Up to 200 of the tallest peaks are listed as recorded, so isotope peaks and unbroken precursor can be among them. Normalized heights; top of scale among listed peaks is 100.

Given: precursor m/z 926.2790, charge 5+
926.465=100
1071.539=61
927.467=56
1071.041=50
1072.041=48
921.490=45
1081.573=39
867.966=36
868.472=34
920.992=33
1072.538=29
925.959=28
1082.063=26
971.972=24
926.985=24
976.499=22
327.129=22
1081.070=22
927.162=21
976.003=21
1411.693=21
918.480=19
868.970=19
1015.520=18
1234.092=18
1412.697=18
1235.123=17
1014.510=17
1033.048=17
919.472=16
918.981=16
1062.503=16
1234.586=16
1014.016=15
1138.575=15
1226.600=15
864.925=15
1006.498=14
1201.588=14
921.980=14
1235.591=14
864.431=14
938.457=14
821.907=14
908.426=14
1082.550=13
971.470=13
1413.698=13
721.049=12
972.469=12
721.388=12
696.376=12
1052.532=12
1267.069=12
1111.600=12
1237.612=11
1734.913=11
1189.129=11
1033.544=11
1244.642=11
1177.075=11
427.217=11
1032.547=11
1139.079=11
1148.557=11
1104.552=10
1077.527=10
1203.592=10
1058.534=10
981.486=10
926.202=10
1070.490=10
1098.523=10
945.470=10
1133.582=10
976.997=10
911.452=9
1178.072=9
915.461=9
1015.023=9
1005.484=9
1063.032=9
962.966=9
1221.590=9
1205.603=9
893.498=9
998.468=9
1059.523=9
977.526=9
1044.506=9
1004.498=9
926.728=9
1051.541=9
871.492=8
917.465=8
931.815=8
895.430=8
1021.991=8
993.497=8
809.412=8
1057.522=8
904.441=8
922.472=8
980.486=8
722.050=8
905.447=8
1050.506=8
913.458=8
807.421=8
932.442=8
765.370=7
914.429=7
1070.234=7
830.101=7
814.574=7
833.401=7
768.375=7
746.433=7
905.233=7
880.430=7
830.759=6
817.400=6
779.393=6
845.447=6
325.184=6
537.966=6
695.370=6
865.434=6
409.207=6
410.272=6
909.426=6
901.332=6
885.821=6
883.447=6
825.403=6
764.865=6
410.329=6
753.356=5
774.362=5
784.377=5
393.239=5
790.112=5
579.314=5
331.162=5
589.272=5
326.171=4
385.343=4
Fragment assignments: int NPL (325.184), int NPD (327.129), int PLDT (427.217), b6 (579.314), y19+++ (721.049), y19+++ isotope (721.388), y6 (746.433), b8 (807.421), b15++ (864.431), b15++ isotope (864.925), b15++ 2nd isotope (865.434), y15++ (867.966), y15++ isotope (868.472), y15++ 2nd isotope (868.970), y7 (893.498), y16++ (918.480), y16++ isotope (918.981), y17++ (976.003), y17++ isotope (976.499), y17++ 2nd isotope (976.997), b17-NH3++ (1005.484), b17++ (1014.016), b17++ isotope (1014.510), y18++ (1032.547), y18++ isotope (1033.048), y18++ 2nd isotope (1033.544), b18++ (1071.041), b18++ isotope (1071.539), b18++ 2nd isotope (1072.041), b18++ 3rd isotope (1072.538), y19++ (1081.070), y19++ isotope (1081.573), y9 (1111.600), b20++ (1177.075), b21++ (1234.092), b21++ isotope (1234.586), y22-H2O++ (1235.123), y12 (1411.693), y12 isotope (1412.697), y12 2nd isotope (1413.698), y15 (1734.913)
Candidates, best first: {"AKPGPQDIIERPFYDLWNPDNPLDTPLIGQDAFFLEQTKK": 0.90}
PTMs: none; Theoretical neutral mass: 4626.3435 Da; Explained intensity: 39%; Bond coverage: 15 of 39; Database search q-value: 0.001; Source protein: Ribosome biogenesis protein NOP53 (Nop53, Q8BK35); Protein positions: 180-219; Species: Mus musculus; Precursor neutral mass: 4626.359 Da; Order not fixed by the main ion series: A1-Q6, D7-I8, I9-D15, L16-W17, P19-D20, P26-I28, G29-D31, A32-F33, L35-K40

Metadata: The sample analysed here came from Mus musculus. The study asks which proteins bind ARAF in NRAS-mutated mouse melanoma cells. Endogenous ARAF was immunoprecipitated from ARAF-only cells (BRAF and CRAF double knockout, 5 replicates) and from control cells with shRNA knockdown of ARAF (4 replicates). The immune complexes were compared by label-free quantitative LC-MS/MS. Sample conditions: strain: NRAS-mutated mouse melanoma cells; material: cultured melanoma cells; medium: HAM F-12 with 10% fetal bovine serum; extract: anti-ARAF immunoprecipitation, on-bead tryptic digest. Enzyme: trypsin. MS/MS on Q Exactive HF-X, fragmentation by HCD.